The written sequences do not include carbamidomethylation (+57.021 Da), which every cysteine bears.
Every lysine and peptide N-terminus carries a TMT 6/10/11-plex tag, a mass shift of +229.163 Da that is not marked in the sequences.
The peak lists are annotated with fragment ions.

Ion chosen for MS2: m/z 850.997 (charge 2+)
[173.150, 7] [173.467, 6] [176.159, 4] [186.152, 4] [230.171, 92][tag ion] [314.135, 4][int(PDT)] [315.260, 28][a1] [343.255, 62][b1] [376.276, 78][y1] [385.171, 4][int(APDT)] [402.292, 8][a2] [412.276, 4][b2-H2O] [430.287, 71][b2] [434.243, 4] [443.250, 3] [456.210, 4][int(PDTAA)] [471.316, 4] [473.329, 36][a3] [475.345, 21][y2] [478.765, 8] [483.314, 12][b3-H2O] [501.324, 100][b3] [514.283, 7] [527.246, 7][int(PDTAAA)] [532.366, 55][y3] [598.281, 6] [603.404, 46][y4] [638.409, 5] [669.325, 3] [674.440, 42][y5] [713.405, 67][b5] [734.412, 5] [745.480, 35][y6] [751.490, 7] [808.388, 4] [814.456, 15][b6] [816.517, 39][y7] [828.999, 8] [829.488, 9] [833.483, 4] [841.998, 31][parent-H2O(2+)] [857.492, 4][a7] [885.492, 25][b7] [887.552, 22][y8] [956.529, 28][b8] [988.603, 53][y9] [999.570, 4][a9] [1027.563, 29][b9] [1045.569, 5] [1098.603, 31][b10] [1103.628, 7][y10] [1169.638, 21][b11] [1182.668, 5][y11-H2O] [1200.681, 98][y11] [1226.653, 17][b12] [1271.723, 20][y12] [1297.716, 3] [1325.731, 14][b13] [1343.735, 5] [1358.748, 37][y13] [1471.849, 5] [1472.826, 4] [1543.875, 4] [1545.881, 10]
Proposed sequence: LSAPDTAAAAAGVK (highly likely, 90%)
Mods: only the fixed ones; Share of listed intensity explained: 91%; Bond coverage: 13 of 13; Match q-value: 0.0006; From protein: SAM domain-containing protein (CHLRE_16g687966v5, A0A2K3CW66); Protein positions: 245-258; Organism: Chlamydomonas reinhardtii; Observed mass: 1699.979 Da

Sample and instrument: The sample was prepared from Chlamydomonas reinhardtii. The sample: material: extracellular vesicles from culture medium. Proteins were subjected to digestion with trypsin. The spectra come from Orbitrap Fusion, and fragmentation was by HCD.